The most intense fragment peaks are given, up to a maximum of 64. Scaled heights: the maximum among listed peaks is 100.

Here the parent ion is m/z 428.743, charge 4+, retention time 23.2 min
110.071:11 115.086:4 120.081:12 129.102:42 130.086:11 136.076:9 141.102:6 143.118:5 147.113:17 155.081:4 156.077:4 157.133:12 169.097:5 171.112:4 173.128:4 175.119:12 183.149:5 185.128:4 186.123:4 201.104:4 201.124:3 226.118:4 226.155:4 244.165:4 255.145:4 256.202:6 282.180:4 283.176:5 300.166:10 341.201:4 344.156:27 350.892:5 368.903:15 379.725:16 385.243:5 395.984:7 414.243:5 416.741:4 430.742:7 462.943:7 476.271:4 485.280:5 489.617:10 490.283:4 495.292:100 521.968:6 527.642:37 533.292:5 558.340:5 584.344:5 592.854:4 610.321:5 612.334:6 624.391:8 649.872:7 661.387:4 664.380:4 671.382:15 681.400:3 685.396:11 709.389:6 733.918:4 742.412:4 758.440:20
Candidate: MPPAGGPRAPRPAALPR - 0.85 or anything else - 0.15
Formula: C75H126N26O18S
Explained intensity: 38%
Bond coverage: 6 of 16
Order taken from the database: A4-P7, R8-R11, P12-P16
Ion assignments: 175.12 y(1) +R; 624.39 y(6); 368.90 y(10)^3; 462.94 y(14)^3; 495.29 y(15)^3 +P; 527.64 y(16)^3 +P; 395.98 y(16)^4; 255.15 y(2)-NH3; 592.85 y(11)-NH3^2; 649.87 y(13)-NH3^2; 685.40 y(14)-NH3^2; 733.92 y(15)-NH3^2; 201.10 a(2); 226.12 int PAG; 282.18 int ALP

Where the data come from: The sample: run type: standard. Which fragmentation method? HCD. These are synthetic peptides, not a digest.